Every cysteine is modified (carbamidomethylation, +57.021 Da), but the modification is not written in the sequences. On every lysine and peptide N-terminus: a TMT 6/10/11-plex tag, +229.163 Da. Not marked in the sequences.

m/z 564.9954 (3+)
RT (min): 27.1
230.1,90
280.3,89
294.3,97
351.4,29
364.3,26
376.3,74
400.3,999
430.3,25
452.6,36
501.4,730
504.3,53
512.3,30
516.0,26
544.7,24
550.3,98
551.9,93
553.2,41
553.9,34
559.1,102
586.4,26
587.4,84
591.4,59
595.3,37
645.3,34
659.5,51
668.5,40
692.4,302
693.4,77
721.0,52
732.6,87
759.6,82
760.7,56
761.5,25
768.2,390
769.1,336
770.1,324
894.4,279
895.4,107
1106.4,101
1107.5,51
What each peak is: [(400.3, "b3++"), (501.4, "b5++"), (692.4, "y4"), (894.4, "y6"), (895.4, "y6 13C"), (559.1, "prec-H2O+++"), (1106.4, "y8"), (294.3, "b1++"), (551.9, "b6++"), (587.4, "b1"), (693.4, "y4 13C"), (376.3, "y1"), (591.4, "y3"), (504.3, "y2"), (659.5, "b8++"), (1107.5, "y8 13C"), (595.3, "b7++"), (553.9, "y8++"), (586.4, "b7-H2O++")]
First choice: KPDSDTSQK, probability 0.99
Molecular formula: C64[13C]12H128N15[15N]3O24; Precursor error: -1.1 ppm; Share of listed intensity explained: 63%; Residues the ladder does not order: P2-D3, S4-D5

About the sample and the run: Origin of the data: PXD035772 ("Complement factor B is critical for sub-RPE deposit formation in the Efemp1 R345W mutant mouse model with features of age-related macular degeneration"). The analysed material came from Mus musculus. Peptides were generated by digestion with trypsin. Tandem mass spectra were obtained on Orbitrap Fusion Lumos by means of CID fragmentation. Low-resolution MS/MS; allow 0.5 m/z on fragment masses.